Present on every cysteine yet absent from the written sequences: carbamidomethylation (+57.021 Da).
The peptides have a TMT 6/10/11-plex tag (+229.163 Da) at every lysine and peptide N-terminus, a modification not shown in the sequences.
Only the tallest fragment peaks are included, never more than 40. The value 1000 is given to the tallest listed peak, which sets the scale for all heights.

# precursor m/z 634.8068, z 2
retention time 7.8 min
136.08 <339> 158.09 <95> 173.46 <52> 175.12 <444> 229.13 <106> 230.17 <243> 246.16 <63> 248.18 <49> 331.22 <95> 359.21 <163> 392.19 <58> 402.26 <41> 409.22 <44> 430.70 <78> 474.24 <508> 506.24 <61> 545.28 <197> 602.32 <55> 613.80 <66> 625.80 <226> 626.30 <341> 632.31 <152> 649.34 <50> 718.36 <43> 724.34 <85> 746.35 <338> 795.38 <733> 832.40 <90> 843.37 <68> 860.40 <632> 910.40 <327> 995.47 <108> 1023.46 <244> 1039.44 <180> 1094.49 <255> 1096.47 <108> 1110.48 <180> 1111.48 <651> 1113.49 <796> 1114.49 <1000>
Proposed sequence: EDASNNYAR - very strong
Molecular formula: C49[13C]4H82N15[15N]O20
Monoisotopic mass: 1267.5996 Da
Bonds covered: 8 of 8
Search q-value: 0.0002
Protein: Tubulin alpha chain (CTHT_0015250, G0S1Y1)
Assignments: 175.12 y1 | 246.16 y2 | 409.22 y3 | 724.34 y6 | 795.38 y7 | 910.40 y8 | 359.21 b1 | 474.24 b2 | 545.28 b3 | 632.31 b4 | 746.35 b5 | 860.40 b6 | 1023.46 b7 | 1094.49 b8 | 158.09 y1-NH3 | 229.13 y2-NH3 | 392.19 y3-NH3 | 506.24 y4-NH3 | 843.37 b6-NH3 | 331.22 a1 | 718.36 a5 | 832.40 a6 | 995.47 a7 | 625.80 precursor-H2O²⁺ | 626.30 precursor-NH3²⁺ | 136.08 Y immonium | 230.17 intact tag

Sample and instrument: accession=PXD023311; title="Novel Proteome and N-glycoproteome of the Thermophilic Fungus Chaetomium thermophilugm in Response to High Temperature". Source organism: Thermochaetoides thermophila. Conditions of this sample: strain: CGMCC 3.17990; material: mycelium; medium: CCM medium; time: 3 days growth; temperature: 30, 50 and 55 °C mixed in one TMT set; fraction: 15. Peptides were generated by digestion with trypsin. Acquired on Q Exactive Plus with HCD.